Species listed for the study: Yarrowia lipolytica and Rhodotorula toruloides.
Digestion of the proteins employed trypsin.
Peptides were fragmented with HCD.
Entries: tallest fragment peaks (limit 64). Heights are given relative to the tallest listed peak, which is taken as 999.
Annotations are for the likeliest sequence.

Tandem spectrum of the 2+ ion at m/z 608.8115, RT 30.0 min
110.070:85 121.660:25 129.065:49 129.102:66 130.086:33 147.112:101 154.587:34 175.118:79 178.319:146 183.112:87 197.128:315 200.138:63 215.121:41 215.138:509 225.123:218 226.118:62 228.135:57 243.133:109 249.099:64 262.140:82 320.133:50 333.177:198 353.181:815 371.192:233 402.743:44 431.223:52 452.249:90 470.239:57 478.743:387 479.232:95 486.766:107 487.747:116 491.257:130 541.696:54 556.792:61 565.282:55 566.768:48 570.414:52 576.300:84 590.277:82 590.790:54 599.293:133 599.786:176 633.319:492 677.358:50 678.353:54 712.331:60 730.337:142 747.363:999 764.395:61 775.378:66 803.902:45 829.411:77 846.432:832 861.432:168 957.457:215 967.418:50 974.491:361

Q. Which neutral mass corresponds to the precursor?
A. From (m/z − 1.00728) × 2 we get 1215.608 Da.

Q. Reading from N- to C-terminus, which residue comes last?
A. Lysine, K.

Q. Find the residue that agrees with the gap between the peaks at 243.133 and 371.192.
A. Observed difference: 128.059. Matching residue: glutamine (Q). Residue mass: 128.059.

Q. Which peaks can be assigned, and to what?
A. y1 +K 147.112, y2 +D 262.140, y3 +A 333.177, y6 +GSV 576.300, y7 +G 633.319, y8 +N 747.363, y9 +V 846.432, y10 +Q 974.491, y10 2+ 487.747, b2 +EI 243.133, b3 +Q 371.192, y1-H2O 129.102, y1-NH3 130.086, y8-NH3 730.337, y9-NH3 829.411, y10-NH3 957.457, y10-H2O 2+ 478.743, y10-NH3 2+ 479.232, b2-H2O 225.123, b3-H2O 353.181, b4-H2O 452.249, a2 215.138, QV-CO internal 200.138, QV internal 228.135

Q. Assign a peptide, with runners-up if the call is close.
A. EIQVNGGSVADK 0.99